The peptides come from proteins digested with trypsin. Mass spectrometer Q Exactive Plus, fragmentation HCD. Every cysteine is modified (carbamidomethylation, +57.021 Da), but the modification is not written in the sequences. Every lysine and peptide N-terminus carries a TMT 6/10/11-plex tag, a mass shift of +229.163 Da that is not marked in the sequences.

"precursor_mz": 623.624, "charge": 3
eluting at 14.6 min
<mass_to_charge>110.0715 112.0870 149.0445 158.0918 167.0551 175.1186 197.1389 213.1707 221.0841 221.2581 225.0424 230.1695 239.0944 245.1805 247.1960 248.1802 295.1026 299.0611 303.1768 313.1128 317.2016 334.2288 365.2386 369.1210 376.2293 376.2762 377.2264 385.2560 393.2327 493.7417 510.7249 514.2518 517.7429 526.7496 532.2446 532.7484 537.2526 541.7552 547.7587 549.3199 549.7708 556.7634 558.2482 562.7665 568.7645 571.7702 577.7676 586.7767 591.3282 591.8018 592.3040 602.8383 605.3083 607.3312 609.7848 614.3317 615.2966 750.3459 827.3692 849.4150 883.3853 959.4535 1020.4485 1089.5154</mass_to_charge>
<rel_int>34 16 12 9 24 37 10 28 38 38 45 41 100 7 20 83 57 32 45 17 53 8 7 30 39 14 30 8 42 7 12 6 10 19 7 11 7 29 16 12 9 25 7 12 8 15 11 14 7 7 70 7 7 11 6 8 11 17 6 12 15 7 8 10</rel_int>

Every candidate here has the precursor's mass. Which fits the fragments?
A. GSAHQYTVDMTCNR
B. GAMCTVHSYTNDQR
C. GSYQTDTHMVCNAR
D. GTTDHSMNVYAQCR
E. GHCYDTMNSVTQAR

GAMCTVHSYTNDQR, option B.

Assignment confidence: 0.99
Marked peaks:
Imm-H: 110.0715
Imm-R-NH3: 112.0870
y1-NH3: 158.0918
y1: 175.1186
tag ion: 230.1695
y2: 303.1768
b7++: 493.7417
y8++: 510.7249
y4: 532.2446
b8++: 537.2526
b9-H2O++: 609.7848
b5: 750.3459
b6: 849.4150
y7: 883.3853
y8: 1020.4485